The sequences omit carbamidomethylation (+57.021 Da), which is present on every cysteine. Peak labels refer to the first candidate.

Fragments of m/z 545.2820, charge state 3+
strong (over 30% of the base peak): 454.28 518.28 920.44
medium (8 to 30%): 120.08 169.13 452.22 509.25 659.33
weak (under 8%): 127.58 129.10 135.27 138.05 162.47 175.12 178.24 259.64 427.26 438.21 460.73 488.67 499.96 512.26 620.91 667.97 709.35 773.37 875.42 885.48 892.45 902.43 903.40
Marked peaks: 120.08: imm(F) | 175.12: y1 | 259.64: y4^2 | 452.22: b8-NH3^2 | 454.28: y4-CH4SO | 460.73: b8^2 | 509.25: b9^2 | 512.26: b5 | 518.28: y4 | 659.33: b6 | 892.45: a8 | 902.43: b8-H2O | 903.40: b8-NH3 | 920.44: b8
Rank 1: FGGLHFFNPVPVM[+15.9949]R
Conf.: 0.90
Monoisotopic mass: 1632.8235 Da; Precursor error: +0.4 ppm; Explained intensity: 85%; Order not fixed by the main ion series: F1-H5, F7-N8, P11-M13

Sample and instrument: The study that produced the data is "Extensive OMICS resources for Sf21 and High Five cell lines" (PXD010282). The study's record names Spodoptera frugiperda and Trichoplusia ni. Sample details: strain: High Five; material: cells; extract: tryptic peptides, high pH reversed-phase prefractionated; method: MaxQuant Andromeda peak list, HCD FTMS. The protease used was trypsin. Charge deconvolution was applied to those fragments whose charge was readable.